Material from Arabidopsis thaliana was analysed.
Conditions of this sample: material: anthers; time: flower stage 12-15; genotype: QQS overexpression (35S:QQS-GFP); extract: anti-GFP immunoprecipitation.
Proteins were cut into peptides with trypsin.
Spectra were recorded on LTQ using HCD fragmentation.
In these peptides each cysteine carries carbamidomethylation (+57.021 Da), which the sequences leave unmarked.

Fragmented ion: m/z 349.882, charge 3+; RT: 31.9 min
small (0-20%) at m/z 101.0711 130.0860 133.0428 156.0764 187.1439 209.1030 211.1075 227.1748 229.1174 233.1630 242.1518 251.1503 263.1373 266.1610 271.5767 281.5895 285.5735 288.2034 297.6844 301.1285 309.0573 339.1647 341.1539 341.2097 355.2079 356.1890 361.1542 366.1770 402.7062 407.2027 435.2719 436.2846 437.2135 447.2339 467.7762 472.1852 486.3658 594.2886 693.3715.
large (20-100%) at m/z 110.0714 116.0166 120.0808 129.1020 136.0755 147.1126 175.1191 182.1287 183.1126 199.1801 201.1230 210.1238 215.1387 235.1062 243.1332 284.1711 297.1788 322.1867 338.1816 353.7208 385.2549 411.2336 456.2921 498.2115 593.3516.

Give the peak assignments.
110.0714: immonium H
175.1191: y1+
199.1801: a2+
227.1748: b2+
288.2034: y2+
297.1788: y5++
322.1867: internal-LHA
353.7208: y6++
366.1770: internal-DLH
385.2549: y3+
411.2336: y7++
437.2135: internal-DLHA
456.2921: y4+
467.7762: y8++
593.3516: y5+

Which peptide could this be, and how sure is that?
1. LLDLHAPIR (99%)